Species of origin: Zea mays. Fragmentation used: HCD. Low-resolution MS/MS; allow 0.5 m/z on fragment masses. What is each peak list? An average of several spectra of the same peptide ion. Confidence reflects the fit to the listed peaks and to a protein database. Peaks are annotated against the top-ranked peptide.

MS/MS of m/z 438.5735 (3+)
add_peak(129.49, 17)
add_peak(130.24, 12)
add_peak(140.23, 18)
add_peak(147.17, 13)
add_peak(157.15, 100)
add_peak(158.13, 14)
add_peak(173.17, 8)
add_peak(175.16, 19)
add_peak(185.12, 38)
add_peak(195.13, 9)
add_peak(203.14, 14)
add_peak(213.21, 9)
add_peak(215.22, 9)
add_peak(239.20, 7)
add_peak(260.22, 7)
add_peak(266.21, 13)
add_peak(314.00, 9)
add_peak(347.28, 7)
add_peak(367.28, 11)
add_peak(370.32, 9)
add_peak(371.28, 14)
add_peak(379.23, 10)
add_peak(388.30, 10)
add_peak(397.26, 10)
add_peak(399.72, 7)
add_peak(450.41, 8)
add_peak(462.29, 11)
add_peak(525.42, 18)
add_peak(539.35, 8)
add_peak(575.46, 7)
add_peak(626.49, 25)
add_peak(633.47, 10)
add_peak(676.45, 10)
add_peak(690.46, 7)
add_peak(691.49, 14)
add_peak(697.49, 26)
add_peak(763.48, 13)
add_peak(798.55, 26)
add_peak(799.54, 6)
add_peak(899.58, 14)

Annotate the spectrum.
147.17  y1
260.22  y2
388.30  y3
525.42  y4
626.49  y5
314.00  y5^2
697.49  y6
798.55  y7
399.72  y7^2
899.58  y8
450.41  y8^2
185.12  b2
370.32  y3-H2O
371.28  y3-NH3
397.26  b4-H2O
575.46  b11-H2O^2
157.15  a2
799.54  y7 isotope

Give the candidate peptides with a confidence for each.
ALETTTATHQLK
Chance of being right: 99%

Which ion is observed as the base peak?
At m/z 157.15 the ion is a2, which denotes the first 2 residues (AL), charge 1+, minus CO.

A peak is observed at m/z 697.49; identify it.
The signal at m/z 697.49 corresponds to y6, namely the last 6 residues (ATHQLK), charge 1+.

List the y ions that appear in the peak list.
y1, y2, y3, y4, y5, y6, y7 and y8.

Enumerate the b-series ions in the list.
b2.